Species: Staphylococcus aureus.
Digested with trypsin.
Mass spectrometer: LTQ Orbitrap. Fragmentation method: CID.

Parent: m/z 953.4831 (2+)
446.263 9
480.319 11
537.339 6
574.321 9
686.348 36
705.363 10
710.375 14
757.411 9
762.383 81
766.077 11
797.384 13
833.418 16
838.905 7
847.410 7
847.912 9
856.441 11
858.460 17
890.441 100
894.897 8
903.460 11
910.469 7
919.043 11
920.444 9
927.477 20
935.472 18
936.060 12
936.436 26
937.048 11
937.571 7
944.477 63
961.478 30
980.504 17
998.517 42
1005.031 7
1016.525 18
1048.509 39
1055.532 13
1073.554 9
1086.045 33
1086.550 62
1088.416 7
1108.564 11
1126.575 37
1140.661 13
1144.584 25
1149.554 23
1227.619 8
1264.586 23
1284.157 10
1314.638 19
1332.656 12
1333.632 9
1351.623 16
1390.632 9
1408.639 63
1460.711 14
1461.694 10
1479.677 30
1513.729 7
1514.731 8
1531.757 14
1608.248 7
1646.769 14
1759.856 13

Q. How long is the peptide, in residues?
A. The peptide has 20 residues.

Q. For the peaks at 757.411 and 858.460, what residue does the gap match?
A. For a gap of 101.049, the match is threonine (T), with residue mass 101.048.

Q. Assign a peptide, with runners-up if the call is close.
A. VLTIAGSDTSAGAGMQADLK (0.99)

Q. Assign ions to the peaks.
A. y4 at 446.263, b5-H2O at 480.319, b6-H2O at 537.339, y5 at 574.321, y6 at 705.363, b8 at 757.411, y7 at 762.383, y8 at 833.418, y18-NH3^2 at 838.905, y18^2 at 847.410, y18^2 13C at 847.912, b9 at 858.460, y9 at 890.441, b10-H2O at 927.477, prec-H2O^2 at 944.477, y10 at 961.478, b11-H2O at 998.517, b11 at 1016.525, y11 at 1048.509, b12-H2O at 1055.532, b12 at 1073.554, b13-H2O at 1126.575, b13 at 1144.584, y12 at 1149.554, y13 at 1264.586, b15-H2O at 1314.638, b15 at 1332.656, y14 at 1351.623, y15-H2O at 1390.632, y15 at 1408.639, b16 at 1460.711, y16 at 1479.677, b17-H2O at 1513.729, b17-NH3 at 1514.731, b17 at 1531.757, b18 at 1646.769, b19 at 1759.856